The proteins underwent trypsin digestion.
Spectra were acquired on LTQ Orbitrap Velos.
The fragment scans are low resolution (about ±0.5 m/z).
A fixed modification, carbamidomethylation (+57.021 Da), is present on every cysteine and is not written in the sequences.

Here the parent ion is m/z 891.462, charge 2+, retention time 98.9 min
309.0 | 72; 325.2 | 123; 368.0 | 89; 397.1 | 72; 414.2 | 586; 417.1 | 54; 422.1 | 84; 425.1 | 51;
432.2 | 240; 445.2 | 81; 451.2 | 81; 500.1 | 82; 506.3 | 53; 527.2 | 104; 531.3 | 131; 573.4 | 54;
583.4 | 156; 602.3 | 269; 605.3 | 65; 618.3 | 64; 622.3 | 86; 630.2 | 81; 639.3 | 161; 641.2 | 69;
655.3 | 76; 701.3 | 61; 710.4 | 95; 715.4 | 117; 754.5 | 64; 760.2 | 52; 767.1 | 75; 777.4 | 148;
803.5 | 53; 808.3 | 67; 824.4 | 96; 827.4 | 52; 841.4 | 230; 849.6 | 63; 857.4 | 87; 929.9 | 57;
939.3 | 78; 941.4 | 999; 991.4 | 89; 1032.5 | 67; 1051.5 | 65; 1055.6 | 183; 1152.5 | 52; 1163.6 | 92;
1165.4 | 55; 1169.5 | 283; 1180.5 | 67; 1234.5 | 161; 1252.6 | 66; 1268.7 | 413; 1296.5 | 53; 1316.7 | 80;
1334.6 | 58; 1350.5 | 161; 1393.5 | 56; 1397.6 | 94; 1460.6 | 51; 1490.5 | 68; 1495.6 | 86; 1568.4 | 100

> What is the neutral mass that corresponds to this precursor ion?
The expression (m/z − 1.00728) × 2 evaluates to 1780.909 Da.

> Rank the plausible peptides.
{"LAEAEVNNPELAVQER": "99%"}

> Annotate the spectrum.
{"y3": 432.2, "y4": 531.3, "y5": 602.3, "y6": 715.4, "y8": 941.4, "y9": 1055.6, "y10": 1169.5, "y11": 1268.7, "y12": 1397.6, "b8": 841.4, "b11": 1180.5, "b13": 1350.5, "y3-H2O": 414.2, "y7-NH3": 827.4, "b7-NH3": 710.4, "b8-NH3": 824.4, "b12-NH3": 1234.5, "b14-H2O": 1460.6}

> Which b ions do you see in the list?
b8, b11 and b13.

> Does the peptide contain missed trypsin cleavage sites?
No.

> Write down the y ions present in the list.
y3, y4, y5, y6, y8, y9, y10, y11 and y12.

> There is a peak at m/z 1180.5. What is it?
m/z 1180.5, ion b11, the first 11 residues (LAEAEVNNPEL), charge 1+.